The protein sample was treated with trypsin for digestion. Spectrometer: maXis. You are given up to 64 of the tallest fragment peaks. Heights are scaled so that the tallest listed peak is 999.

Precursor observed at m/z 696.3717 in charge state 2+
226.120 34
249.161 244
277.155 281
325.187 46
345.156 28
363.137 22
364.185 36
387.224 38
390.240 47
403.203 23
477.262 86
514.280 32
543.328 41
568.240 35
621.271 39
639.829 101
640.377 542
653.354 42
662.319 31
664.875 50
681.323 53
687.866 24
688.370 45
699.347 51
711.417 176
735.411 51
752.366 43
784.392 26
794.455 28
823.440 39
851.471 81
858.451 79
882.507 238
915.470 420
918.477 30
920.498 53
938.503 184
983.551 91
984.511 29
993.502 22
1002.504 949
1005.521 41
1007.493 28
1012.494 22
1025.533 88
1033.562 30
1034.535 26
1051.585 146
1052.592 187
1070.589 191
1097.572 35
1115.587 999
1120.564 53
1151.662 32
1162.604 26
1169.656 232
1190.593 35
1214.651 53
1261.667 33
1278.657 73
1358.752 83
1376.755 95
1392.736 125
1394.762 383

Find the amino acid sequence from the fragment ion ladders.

A precursor at m/z 696.3717 with charge 2+ means a neutral mass of 1390.729 Da.

Reading from the C-terminal end, the y series starts at water plus a proton (19.018):
y(n) 387.224: +368.206 = a gap, left open
y(n) 543.328: +156.104 = R
y(n) 640.377: +97.049 = P
y(n) 711.417: +71.040 = A
y(n) 858.451: +147.034 = M(+15.99)
y(n) 915.470: +57.019 = G
y(n) 1002.504: +87.034 = S
y(n) 1115.587: +113.083 = L/I
y(n) 1278.657: +163.070 = Y
From the last y ion to the intact peptide (MH+): 113.08 = L/I

The b-ion series, read from the N-terminus, with a start of 1.007 (one proton):
b2 277.155: +276.148 = a gap that could be L/I + Y
b3 390.240: +113.085 = L/I
b(n) 681.323: +291.083 = a gap that could be C(+57.02) + M
b(n) 752.366: +71.043 = A
b(n) 1005.521: +253.155 = a gap that could be P + R
The gap from the last b ion to the whole peptide (MH+, less water) is 368.20, which corresponds to a gap, left open

From these steps alone: LYLSGM(ox)APR<gap 368.206>. Leu and Ile weigh the same, so both are written L.

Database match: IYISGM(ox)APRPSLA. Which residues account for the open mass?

Gap 368.206 -> PSLA (368.206)
Its calculated mass is 1390.728 Da, and the precursor gives 1390.729.

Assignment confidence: confident
Annotated peaks:
a2 249.161
b2 277.155
int YIS 364.185
y4 387.224
b3 390.240
y5 543.328
y12^2 639.829
y6 640.377
b6 681.323
prec-17^2 687.866
b7-64 688.370
y7 711.417
b7 752.366
y8-64 794.455
y9-64 851.471
y8 858.451
y9 915.470
y10-64 938.503
y10 1002.504
b9 1005.521
y11-64 1051.585
y11-64+i 1052.592
y11-18 1097.572
y11 1115.587
y12-64 1214.651
y12 1278.657